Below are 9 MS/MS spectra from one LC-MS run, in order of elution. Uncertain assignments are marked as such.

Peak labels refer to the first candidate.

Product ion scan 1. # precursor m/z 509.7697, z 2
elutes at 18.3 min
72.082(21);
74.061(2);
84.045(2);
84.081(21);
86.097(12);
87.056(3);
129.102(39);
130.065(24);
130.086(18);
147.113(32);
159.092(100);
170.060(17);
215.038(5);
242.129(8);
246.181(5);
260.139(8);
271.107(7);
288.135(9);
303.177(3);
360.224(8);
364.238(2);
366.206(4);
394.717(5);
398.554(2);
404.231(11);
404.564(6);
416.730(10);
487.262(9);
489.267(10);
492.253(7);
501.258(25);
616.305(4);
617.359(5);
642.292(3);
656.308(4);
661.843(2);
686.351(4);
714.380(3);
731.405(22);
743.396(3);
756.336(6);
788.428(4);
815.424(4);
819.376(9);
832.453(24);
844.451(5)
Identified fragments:
  159.092 immonium W
  129.102 y1-H2O
  147.113 y1
  501.258 p-NH3 2+
  832.453 y7
  731.405 y6
  84.081 immonium K-NH3
  72.082 immonium V
  130.086 y1-NH3
  416.730 y7 2+
  489.267 y4
  288.135 b2
  360.224 y3
  260.139 a2
  756.336 b6-NH3
  246.181 y2
  617.359 y5
  366.206 y6 2+
  815.424 y7-NH3
  87.056 immonium N
  642.292 b5-NH3
  714.380 y6-NH3
  84.045 immonium E-H2O
  74.061 immonium T
Top hit: WTNKENVK (confidence 99%)
Stretches of unproven order: none

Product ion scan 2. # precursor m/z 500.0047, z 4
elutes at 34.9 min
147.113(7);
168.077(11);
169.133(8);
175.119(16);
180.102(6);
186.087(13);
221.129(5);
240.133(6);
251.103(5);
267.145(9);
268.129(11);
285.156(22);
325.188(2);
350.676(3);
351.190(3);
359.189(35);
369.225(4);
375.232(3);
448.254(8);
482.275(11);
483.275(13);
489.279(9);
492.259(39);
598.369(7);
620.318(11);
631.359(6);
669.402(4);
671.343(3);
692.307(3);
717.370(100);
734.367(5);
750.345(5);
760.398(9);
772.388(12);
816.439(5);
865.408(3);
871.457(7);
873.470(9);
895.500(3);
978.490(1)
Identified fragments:
  175.119 y1
  448.254 y8 2+
  598.369 y5
  669.402 y6
  895.500 y8
Top hit: FKQEPEDDLPEAPPKTR (confidence 90%)
Stretches of unproven order: F1-L9, P10-E11, P13-T16

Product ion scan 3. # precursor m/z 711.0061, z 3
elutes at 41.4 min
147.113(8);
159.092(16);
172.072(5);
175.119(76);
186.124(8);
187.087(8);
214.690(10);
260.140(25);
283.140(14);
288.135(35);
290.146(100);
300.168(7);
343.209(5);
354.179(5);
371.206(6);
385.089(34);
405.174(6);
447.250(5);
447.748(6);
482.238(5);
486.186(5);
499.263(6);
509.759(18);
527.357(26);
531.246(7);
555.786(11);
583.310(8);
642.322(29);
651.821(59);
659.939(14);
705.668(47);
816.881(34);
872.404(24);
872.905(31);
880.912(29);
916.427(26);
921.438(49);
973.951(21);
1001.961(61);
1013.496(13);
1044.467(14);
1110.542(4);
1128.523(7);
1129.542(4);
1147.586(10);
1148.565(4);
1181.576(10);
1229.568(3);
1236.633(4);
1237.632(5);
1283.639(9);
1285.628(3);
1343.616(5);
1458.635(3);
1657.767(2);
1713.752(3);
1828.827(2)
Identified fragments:
  290.146 y2
  175.119 y1
  1001.961 y17 2+
  651.821 y10 2+
  921.438 b16 2+
  816.881 y13 2+
  872.905 y14-NH3 2+ 13C
  880.912 y14 2+
  916.427 y15 2+
  872.404 y14-NH3 2+
  159.092 immonium W
  283.140 b3-NH3
  1044.467 y7-NH3
  186.124 b2
  531.246 y7 2+
  300.168 b3
  371.206 b4
  499.263 b5
  405.174 y3
  172.072 internal GN
  482.238 b5-NH3
  343.209 a4
  354.179 b4-NH3
Top hit: KGNAQNTDGAIWQWRDDR (confidence 99%)
Stretches of unproven order: N6-D8, G9-I11, W12-R15

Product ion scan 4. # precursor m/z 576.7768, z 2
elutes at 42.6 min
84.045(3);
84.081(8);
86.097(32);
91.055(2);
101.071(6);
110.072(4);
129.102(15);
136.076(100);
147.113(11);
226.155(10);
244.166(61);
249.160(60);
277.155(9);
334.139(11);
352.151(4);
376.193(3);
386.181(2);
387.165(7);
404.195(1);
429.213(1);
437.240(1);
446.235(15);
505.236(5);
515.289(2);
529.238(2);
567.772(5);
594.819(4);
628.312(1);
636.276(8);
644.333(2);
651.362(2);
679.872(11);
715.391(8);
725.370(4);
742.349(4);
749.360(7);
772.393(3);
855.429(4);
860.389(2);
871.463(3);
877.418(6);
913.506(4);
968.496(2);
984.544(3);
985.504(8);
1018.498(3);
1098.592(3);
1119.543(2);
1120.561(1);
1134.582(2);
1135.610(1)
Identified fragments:
  86.097 immonium L/I
  636.276 y5
  387.165 b3-NH3
  749.360 y6
  101.071 a1
  877.418 y7
  567.772 p-H2O 2+
  505.236 y4
  84.045 immonium E-H2O
  376.193 y3
  860.389 y7-NH3
  386.181 b3-H2O
  404.195 b3
Top hit: QFQLMENSR (confidence 99%)
Stretches of unproven order: Q1-F2, N7-R9
Probably mixed in: YISTYINVQERDPK [z=3] - y1 147.113, y2 244.166, b2 277.155, y4 515.289, y5 644.333, y6 772.393, y7 871.463, y8 985.504, y9 1098.592

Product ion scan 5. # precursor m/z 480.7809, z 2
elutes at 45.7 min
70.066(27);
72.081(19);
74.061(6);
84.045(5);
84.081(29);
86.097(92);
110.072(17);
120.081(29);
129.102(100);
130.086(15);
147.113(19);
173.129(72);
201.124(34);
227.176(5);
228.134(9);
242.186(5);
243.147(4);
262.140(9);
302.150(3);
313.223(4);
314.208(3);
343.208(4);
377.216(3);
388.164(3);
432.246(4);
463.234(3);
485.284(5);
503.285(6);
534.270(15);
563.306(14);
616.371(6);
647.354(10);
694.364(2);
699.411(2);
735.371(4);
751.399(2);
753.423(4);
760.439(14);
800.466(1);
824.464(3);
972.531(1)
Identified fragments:
  129.102 y1-H2O
  86.097 immonium L/I
  173.129 a2
  201.124 b2
  84.081 immonium K-NH3
  147.113 y1
  72.081 immonium V
  130.086 y1-NH3
  534.270 y5
  760.439 y7
  647.354 y6
  74.061 a1
  227.176 internal LI
  463.234 y4
  388.164 internal ACNV
  314.208 b3
Top hit: TVLIACNVK (confidence 99%)
Stretches of unproven order: T1-V2, C6-V8
Probably mixed in: IKAPGFAHLAGLDK [z=3] - b2 242.186, y2 262.140, b3 313.223, y4 432.246, y5 503.285, y6 616.371, y7 753.423, y8 824.464

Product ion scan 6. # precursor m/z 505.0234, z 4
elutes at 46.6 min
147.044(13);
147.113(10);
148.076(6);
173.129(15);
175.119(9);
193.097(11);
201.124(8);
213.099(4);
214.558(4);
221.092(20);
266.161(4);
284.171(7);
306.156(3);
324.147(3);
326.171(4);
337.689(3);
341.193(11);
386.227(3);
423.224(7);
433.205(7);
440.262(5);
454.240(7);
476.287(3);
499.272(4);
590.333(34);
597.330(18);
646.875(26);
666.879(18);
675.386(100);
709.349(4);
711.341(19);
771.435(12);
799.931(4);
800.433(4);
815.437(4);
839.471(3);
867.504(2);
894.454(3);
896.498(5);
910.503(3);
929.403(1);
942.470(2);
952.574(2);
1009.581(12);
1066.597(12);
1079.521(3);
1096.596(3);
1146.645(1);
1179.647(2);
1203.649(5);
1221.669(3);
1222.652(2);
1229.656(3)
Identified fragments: none
Top hit: unidentified

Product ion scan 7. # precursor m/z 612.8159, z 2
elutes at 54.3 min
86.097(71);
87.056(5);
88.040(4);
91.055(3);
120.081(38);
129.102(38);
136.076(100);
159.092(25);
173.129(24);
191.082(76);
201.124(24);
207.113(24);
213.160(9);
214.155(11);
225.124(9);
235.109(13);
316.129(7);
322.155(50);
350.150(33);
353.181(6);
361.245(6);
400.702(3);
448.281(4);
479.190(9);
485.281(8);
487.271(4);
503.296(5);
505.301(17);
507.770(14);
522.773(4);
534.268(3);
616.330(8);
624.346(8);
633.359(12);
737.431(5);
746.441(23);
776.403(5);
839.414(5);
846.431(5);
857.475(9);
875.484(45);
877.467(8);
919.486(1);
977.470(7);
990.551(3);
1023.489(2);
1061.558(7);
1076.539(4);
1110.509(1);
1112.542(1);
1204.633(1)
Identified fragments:
  136.076 immonium Y
  86.097 immonium L/I
  322.155 a2
  875.484 y8
  129.102 y1-H2O
  350.150 b2
  159.092 immonium W
  746.441 y7
  505.301 y5
  633.359 y6
  857.475 y8-H2O
  479.190 b3
  616.330 y6-NH3
  1061.558 y9
  316.129 internal WE
  361.245 y3
  448.281 y4
  522.773 y9-NH3 2+
Top hit: YWELQGSTLK (confidence 99%)
Stretches of unproven order: T8-K10

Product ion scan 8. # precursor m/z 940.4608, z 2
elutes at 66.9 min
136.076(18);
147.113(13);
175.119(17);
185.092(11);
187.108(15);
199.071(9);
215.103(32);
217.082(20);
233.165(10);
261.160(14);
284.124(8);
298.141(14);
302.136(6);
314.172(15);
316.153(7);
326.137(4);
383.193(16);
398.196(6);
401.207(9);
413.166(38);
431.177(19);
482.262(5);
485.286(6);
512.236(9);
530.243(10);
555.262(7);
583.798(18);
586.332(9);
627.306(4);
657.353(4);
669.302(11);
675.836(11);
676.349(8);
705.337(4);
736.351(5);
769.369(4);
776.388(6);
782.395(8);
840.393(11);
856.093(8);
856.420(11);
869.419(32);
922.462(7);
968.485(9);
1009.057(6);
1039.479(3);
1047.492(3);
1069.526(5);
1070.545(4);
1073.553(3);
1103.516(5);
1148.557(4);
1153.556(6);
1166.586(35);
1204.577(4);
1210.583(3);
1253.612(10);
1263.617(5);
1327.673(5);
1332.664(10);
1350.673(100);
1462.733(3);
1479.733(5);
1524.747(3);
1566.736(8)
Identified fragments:
  1350.673 y13
  1166.586 y11
  215.103 b2
  869.419 y8
  217.082 internal SE
  431.177 internal DVSE
  583.798 y11 2+
  383.193 b4-H2O
  314.172 b3
  187.108 a2
  298.141 internal VSE-H2O
  147.113 y1
  669.302 y6
  185.092 internal PS
  675.836 y13 2+
  1332.664 y13-H2O
  530.243 b5
  1253.612 y12
  401.207 b4
  199.071 internal SE-H2O
  968.485 y9
  512.236 b5-H2O
  284.124 internal DVS-H2O
  1566.736 y15
  782.395 y7
  316.153 internal VSE
  555.262 y5
  302.136 internal DVS
  1069.526 y10
  482.262 internal PSPTV
  1479.733 y14
  1148.557 y11-H2O
  627.306 b6
Top hit: VDVSEPSPTVSLNGTCFK (confidence 99%)
Stretches of unproven order: V1-D2, G14-F17

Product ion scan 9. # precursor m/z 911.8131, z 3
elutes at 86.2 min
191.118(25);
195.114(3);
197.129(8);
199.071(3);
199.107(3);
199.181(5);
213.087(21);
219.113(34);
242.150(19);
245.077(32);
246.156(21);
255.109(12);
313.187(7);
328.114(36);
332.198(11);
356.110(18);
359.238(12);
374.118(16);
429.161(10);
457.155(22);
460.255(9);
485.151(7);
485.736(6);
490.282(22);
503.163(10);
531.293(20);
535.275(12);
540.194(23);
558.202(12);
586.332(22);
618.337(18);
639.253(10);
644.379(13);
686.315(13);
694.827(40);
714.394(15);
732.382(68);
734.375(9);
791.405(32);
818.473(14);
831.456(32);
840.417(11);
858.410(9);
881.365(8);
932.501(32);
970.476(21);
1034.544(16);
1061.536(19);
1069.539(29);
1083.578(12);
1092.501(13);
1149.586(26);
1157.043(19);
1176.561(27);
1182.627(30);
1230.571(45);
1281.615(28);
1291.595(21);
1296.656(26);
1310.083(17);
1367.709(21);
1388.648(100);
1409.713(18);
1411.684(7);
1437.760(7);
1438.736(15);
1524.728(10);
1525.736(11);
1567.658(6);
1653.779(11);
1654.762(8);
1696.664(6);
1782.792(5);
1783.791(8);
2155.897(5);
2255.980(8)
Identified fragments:
  1182.627 b11
  1069.539 b10
  1296.656 y11
  1149.586 y10
  1367.709 y12
  970.476 b9
  1034.544 y9
  1438.736 y13
  818.473 y7
  535.275 b10 2+
  1437.760 b14
  485.736 b9 2+
Top hit: VANGQYSHLVLLAAFDCIDDTKLVK (confidence 90%)
Stretches of unproven order: V1-L9, C17-I18, D19-K25

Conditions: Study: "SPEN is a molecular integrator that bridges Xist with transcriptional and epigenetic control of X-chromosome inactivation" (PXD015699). The sample material stems from Mus musculus. Sample conditions: material: nuclear extract; extract: GFP-trap immunoprecipitate. The peptides result from digestion with trypsin. Peptides were fragmented with HCD and the spectra were recorded on Q Exactive HF-X.